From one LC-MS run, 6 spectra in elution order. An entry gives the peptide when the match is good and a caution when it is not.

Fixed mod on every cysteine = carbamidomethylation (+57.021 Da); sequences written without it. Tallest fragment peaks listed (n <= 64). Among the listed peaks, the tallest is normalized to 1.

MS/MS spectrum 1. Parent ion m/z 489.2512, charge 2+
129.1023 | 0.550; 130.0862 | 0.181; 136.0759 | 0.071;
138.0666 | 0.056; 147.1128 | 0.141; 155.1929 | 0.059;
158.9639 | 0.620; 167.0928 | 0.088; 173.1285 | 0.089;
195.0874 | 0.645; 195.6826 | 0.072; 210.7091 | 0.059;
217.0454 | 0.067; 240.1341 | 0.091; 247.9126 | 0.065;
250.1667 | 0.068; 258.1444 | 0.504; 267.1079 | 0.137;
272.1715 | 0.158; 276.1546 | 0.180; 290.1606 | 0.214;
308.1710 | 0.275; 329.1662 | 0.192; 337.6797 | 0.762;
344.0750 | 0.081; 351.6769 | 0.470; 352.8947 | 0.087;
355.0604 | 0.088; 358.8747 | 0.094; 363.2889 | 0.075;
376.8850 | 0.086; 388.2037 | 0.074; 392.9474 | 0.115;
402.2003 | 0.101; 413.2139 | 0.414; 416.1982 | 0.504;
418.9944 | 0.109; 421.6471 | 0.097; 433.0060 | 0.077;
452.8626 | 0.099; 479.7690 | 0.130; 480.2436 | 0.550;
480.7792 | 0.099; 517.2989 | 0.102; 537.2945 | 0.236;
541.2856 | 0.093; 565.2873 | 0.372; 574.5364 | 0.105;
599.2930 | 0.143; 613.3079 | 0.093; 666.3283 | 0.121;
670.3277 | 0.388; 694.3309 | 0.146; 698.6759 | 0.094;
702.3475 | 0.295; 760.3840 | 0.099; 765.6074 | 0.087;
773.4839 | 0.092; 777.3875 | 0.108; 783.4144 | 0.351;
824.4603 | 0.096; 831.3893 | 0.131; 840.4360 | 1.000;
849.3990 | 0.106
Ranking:
- HGIAWHEK: 0.99
Mods: none | Formula: C45H64N14O11 | Precursor mass error: -0.1 ppm | Order taken from the database: none
Assignments:
- y1-18, 129.1023
- y1-17, 130.0862
- y1, 147.1128
- a2, 167.0928
- b2, 195.0874
- y2-18, 258.1444
- int. HE, 267.1079
- y2, 276.1546
- b3-18, 290.1606
- b3, 308.1710
- b6(2+), 351.6769
- y3, 413.2139
- b7(2+), 416.1982
- precursor-18(2+), 480.2436
- a5, 537.2945
- b5, 565.2873
- y4, 599.2930
- y5, 670.3277
- b6, 702.3475
- y6, 783.4144
- b7, 831.3893
- y7, 840.4360

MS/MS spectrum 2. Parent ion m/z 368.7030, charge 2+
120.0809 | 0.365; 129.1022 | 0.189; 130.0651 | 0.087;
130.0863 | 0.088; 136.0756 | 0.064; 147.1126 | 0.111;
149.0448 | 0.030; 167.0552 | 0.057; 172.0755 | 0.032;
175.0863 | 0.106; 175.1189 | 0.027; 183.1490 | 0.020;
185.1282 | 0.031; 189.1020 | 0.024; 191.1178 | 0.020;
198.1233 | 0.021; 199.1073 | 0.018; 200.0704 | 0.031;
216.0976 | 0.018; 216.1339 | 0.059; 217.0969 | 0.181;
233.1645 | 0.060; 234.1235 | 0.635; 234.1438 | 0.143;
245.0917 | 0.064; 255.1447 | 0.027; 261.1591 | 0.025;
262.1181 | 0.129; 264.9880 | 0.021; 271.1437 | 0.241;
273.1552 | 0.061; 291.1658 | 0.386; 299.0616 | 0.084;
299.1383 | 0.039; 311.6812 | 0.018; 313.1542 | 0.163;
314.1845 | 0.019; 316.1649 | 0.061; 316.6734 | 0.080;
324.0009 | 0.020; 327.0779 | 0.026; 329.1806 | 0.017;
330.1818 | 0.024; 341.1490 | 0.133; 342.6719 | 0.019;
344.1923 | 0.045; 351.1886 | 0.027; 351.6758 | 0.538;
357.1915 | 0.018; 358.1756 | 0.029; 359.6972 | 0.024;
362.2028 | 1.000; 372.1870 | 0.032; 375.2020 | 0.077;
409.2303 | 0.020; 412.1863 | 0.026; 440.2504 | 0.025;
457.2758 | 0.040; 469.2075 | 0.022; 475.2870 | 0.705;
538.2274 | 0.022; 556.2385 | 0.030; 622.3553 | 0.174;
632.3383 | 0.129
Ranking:
- NFLAGSK: 0.99
Mods: none | Formula: C33H53N9O10 | Precursor mass error: -0.1 ppm | Order taken from the database: none
Assignments:
- Imm-F, 120.0809
- y1-18, 129.1022
- y1-17, 130.0863
- y1, 147.1126
- int. LA, 185.1282
- int. AGS, 216.0976
- y2-18, 216.1339
- int. FL-28, 233.1645
- a2, 234.1235
- y2, 234.1438
- b2-17, 245.0917
- int. FL, 261.1591
- b2, 262.1181
- y3-18, 273.1552
- y3, 291.1658
- y6(2+), 311.6812
- int. LAGS, 329.1806
- y4-18, 344.1923
- b3-18, 357.1915
- b3-17, 358.1756
- precursor-18(2+), 359.6972
- y4, 362.2028
- b3, 375.2020
- y5-18, 457.2758
- y5, 475.2870
- y6, 622.3553

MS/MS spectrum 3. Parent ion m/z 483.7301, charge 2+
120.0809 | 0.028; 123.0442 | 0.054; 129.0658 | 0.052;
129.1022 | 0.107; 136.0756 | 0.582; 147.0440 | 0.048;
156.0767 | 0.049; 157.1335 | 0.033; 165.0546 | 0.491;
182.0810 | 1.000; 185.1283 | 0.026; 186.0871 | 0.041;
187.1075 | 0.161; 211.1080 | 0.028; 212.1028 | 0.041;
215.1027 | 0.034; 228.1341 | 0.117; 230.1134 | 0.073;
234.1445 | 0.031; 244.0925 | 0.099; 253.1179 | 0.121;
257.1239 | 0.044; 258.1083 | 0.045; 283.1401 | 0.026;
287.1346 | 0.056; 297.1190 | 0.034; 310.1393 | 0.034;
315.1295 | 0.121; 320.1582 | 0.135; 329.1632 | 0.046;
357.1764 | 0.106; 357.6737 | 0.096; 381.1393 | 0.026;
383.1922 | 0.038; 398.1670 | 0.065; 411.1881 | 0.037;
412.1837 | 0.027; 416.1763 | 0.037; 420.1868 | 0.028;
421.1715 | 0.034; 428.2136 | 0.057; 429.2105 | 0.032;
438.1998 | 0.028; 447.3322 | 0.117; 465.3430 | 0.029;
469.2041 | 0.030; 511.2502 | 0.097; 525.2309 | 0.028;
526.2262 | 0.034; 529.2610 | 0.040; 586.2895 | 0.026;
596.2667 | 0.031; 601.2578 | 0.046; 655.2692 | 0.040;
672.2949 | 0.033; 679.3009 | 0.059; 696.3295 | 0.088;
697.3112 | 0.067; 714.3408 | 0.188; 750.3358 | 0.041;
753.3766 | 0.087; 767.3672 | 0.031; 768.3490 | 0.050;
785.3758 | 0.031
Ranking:
- INEATQGAY: 0.99
Mods: none | Formula: C41H63N11O16 | Precursor mass error: +0.2 ppm | Order taken from the database: I1-N2
Assignments:
- int. GA, 129.0658
- Imm-Y, 136.0756
- y1, 182.0810
- int. QG, 186.0871
- b2-17, 211.1080
- int. TQ-18, 212.1028
- b2, 228.1341
- int. TQ, 230.1134
- int. NE, 244.0925
- y2, 253.1179
- int. QGA, 257.1239
- int. TQG, 287.1346
- int. NEA-18, 297.1190
- y3, 310.1393
- int. NEA, 315.1295
- b3, 357.1764
- b4-17, 411.1881
- int. NEAT, 416.1763
- y4-18, 420.1868
- y4-17, 421.1715
- b4, 428.2136
- y4, 438.1998
- b5-18, 511.2502
- b5, 529.2610
- b7-18, 696.3295
- b7-17, 697.3112
- b7, 714.3408
- b8-18, 767.3672
- b8-17, 768.3490
- b8, 785.3758

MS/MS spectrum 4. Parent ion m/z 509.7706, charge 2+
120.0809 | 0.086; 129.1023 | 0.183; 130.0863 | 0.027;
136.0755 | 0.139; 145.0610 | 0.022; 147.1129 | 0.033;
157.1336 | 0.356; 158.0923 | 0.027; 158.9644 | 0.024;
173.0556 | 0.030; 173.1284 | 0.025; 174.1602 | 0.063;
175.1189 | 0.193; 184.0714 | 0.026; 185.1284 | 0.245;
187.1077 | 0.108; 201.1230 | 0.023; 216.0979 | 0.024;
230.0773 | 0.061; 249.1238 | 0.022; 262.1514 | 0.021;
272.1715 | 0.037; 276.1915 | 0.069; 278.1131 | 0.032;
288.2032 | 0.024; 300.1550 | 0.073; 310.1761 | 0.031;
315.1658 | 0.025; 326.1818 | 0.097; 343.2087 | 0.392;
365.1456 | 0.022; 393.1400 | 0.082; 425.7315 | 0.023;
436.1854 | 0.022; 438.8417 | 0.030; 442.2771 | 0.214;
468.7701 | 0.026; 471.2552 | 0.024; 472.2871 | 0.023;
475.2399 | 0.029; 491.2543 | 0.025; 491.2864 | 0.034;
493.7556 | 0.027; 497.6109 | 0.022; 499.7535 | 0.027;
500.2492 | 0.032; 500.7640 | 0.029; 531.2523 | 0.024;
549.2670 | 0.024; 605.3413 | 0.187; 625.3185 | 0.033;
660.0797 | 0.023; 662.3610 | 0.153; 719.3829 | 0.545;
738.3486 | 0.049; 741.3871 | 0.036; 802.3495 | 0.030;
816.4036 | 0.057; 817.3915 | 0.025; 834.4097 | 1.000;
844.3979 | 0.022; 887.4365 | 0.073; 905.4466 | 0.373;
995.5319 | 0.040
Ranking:
- LADMATQIR: 0.75
Assignments:
- a2, 157.1336
- y1-17, 158.0923
- y1, 175.1189
- b2, 185.1284
- y2, 288.2032
- b3, 300.1550
- precursor-18(2+), 500.7640
- y6, 719.3829
- y7-18, 816.4036
- y7-17, 817.3915
- y7, 834.4097
- y8-18, 887.4365
- y8, 905.4466

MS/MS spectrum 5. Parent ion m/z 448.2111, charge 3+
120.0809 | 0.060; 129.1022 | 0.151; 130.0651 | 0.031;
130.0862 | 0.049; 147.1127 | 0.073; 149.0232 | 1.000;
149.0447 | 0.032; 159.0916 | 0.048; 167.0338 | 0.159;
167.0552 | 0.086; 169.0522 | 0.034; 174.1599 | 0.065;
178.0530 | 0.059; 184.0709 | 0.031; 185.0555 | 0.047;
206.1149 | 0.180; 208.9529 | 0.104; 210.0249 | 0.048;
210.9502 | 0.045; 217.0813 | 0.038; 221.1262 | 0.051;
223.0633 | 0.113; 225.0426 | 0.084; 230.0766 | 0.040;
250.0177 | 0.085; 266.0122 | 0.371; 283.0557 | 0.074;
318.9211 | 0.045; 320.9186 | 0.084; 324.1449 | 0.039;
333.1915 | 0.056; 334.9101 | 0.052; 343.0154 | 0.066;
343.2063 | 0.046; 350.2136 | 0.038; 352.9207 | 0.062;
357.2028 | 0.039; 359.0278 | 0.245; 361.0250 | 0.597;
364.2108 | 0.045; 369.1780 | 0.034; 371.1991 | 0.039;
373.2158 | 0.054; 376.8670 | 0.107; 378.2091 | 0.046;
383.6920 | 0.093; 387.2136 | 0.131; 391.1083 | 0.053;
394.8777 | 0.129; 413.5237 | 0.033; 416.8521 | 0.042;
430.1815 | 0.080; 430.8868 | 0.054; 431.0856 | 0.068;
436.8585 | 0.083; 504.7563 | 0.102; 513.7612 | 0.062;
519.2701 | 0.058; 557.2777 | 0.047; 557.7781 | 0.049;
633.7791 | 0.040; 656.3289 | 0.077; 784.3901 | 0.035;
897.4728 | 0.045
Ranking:
- NDSELQHWWK: 0.90
Mods: none | Formula: C61H83N17O18 | Precursor mass error: +0.9 ppm | Order taken from the database: N1-D2
Assignments:
- y1-18, 129.1022
- y1-17, 130.0862
- y1, 147.1127
- Imm-W, 159.0916
- b2, 230.0766
- y2, 333.1915
- y7-18(2+), 504.7563
- y7(2+), 513.7612
- y3, 519.2701
- y8(2+), 557.2777
- y8(2+) 13C, 557.7781
- y4, 656.3289
- y5, 784.3901
- y6, 897.4728

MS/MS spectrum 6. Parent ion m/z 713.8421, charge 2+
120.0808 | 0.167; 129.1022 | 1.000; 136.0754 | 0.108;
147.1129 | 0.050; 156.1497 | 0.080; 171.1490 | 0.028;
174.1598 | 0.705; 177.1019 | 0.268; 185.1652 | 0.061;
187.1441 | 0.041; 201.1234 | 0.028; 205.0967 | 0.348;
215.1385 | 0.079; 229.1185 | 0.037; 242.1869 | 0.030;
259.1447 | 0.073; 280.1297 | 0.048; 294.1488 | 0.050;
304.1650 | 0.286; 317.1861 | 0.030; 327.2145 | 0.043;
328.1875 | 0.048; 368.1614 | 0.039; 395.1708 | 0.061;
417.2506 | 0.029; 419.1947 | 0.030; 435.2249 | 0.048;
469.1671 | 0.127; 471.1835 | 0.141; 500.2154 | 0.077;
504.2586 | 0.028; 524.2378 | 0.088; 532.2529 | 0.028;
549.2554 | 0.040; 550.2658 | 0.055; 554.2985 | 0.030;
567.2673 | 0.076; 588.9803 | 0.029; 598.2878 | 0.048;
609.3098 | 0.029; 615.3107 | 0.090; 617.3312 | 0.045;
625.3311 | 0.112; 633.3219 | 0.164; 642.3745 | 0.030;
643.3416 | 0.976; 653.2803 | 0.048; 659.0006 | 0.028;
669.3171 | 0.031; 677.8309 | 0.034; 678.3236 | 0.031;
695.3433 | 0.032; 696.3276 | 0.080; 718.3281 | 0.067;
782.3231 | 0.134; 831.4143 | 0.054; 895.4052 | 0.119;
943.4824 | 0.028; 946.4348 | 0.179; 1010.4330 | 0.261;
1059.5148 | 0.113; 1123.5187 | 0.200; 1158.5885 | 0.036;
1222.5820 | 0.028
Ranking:
- GFVIDIEETEM(ox)K: 0.99
Mods: oxidation on M11 | Formula: C62H99N13O23S | Precursor mass error: -0.1 ppm | Order taken from the database: G1-F2, T9-E10
Assignments:
- Imm-F, 120.0808
- y1-18, 129.1022
- y1, 147.1129
- a2, 177.1019
- b2, 205.0967
- y2, 294.1488
- b3, 304.1650
- int. VID, 328.1875
- b4, 417.2506
- y4, 524.2378
- y5, 653.2803
- y6-64, 718.3281
- y6, 782.3231
- y7-64, 831.4143
- y7, 895.4052
- y8-64, 946.4348
- y8, 1010.4330
- y9-64, 1059.5148
- y9, 1123.5187
- y10-64, 1158.5885
- y10, 1222.5820

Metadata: Proteins were cut into peptides with trypsin. Spectra were acquired on Q Exactive HF.